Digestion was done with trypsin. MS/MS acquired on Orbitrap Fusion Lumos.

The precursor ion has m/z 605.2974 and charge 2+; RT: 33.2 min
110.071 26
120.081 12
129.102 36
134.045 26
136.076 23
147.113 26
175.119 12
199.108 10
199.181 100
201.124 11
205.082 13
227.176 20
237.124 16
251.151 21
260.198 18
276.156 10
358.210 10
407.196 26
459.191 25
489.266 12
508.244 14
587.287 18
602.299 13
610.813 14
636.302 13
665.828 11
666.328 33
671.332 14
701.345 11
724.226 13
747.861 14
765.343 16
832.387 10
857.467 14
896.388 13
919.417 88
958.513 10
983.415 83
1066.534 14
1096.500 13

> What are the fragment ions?
y1 +K at 147.113, y2 +I at 260.198, y5 +GGD at 489.266, y6 +M[Oxidation] at 636.302, y7 +E at 765.343, y8 +M at 896.388, y9 +S at 983.415, y10 +I at 1096.500, b2 +II at 227.176, y1-H2O at 129.102, y7-CH4SO at 701.345, y8-CH4SO at 832.387, y9-CH4SO at 919.417, a2 at 199.181

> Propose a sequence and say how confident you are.
IISMEM[Oxidation]GGDIK
Estimated probability: 99%

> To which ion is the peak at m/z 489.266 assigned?
m/z 489.266 represents y5, namely the last 5 residues (GGDIK), charge 1+.

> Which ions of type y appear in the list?
y1, y2, y5, y6, y7, y8, y9 and y10.